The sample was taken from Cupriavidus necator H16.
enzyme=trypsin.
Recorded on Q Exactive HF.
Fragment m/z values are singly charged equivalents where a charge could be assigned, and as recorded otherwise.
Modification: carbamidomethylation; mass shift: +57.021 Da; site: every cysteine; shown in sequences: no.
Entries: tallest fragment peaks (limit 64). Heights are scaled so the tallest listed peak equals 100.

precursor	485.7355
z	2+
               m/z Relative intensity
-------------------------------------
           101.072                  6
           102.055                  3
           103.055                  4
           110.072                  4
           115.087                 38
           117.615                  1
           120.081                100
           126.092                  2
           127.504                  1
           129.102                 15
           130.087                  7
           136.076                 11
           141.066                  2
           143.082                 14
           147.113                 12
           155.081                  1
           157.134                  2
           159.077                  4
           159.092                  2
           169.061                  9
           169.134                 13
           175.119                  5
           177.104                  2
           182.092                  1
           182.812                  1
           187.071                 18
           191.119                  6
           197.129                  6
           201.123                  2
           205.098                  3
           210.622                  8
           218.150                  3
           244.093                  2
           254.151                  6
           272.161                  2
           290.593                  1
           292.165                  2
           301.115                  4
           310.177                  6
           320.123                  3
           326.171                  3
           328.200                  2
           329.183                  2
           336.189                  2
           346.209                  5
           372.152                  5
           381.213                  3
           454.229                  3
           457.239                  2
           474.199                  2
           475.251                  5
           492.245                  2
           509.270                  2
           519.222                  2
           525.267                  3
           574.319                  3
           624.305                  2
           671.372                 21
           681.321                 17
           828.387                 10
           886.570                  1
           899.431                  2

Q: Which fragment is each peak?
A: imm(Q) at 101.072, a2 at 115.087, imm(F) at 120.081, y1-18 at 129.102, y1-17 at 130.087, imm(Y) at 136.076, b2 at 143.082, y1 at 147.113, internal-FG-28 at 177.104, internal-FG at 205.098, internal-DQ at 244.093, y2-18 at 292.165, internal-GDQ at 301.115, y2 at 310.177, internal-FGD at 320.123, internal-GDQA at 372.152, y3 at 381.213, y4-17 at 492.245, y4 at 509.270, y5 at 624.305, y6 at 681.321, y7 at 828.387, y8 at 899.431

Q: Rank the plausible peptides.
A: AAFGDQAYK
Conf.: 99%

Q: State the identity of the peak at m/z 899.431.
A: m/z 899.431 is y8: the last 8 residues (AFGDQAYK), charge 1+.

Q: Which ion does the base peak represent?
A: The annotation at m/z 120.081 is imm(F), which stands for the immonium ion of phenylalanine.